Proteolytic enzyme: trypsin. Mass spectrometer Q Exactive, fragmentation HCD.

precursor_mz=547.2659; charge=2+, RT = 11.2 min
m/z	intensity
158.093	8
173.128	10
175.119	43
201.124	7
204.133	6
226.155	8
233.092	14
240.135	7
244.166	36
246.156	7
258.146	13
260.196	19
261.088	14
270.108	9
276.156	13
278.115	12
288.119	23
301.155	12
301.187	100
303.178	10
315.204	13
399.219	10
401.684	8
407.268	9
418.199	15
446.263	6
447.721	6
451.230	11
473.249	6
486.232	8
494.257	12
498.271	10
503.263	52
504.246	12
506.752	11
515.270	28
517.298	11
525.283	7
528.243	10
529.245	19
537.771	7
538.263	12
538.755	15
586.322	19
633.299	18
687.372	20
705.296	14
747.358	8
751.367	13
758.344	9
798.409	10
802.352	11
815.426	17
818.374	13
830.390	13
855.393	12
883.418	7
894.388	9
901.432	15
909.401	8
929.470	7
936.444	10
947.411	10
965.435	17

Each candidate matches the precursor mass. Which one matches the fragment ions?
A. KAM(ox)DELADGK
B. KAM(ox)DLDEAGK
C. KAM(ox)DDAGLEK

KAM(ox)DDAGLEK, candidate C. b and y ions with a match: 5 for A, 5 for B and 9 for C.

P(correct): 99%
Fragment ions: 965.435 [y9], 538.755 [parent-NH3^2], 901.432 [y9-CH4SO], 705.296 [b7], 830.390 [y8-CH4SO], 258.146 [y2-H2O], 818.374 [b8], 276.156 [y2], 538.263 [parent-H2O^2], 517.298 [y5], 947.411 [b9], 894.388 [y8], 747.358 [y7], 883.418 [b9-CH4SO], 446.263 [y4]